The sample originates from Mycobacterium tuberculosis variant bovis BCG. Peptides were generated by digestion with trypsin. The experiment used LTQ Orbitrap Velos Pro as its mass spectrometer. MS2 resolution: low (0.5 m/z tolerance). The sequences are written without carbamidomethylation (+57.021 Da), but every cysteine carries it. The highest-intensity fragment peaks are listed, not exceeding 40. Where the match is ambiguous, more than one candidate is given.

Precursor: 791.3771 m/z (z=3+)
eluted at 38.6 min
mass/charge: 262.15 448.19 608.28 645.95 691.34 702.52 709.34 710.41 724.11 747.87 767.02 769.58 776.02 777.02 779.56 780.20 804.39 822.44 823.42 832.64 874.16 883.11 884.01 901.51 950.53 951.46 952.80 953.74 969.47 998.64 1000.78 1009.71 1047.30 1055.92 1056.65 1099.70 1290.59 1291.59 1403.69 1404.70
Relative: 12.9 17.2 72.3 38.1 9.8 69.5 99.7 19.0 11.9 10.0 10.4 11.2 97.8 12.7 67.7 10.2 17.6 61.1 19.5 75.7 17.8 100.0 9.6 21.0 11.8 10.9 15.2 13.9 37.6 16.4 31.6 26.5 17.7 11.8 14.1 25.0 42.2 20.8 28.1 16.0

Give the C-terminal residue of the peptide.
Arginine, written R.

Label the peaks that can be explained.
262.15: y2 +SR
448.19: y4 +AD
608.28: y5 +C
709.34: y6 +T
822.44: y7 +L
969.47: y8 +F
1009.71: y17++
1290.59: b12
645.95: b12++
1403.69: b13 +L
702.52: b13++
776.02: b14++ +F
832.64: b15++ +L
883.11: b16++ +T
1055.92: b19++ +CAD
1099.70: b20++ +S
691.34: y6-H2O
804.39: y7-H2O
767.02: b14-H2O++
874.16: b16-H2O++
1047.30: b19-H2O++
901.51: b9 or y15++
998.64: b18++ or b10
710.41: y6 13C
823.42: y7 13C
1291.59: b12 13C
1404.70: b13 13C

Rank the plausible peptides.
1) IAGLTDSQDPYELFLTCADSR: 0.99

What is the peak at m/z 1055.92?
The peak at m/z 1055.92 belongs to b19++, i.e. the first 19 residues (IAGLTDSQDPYELFLTCAD), charge 2+.

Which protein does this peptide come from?
carbonic anhydrase (DSJ38_13015, A0AB73YL74), residues 568 to 588 (other genes whose proteins hold it: 3).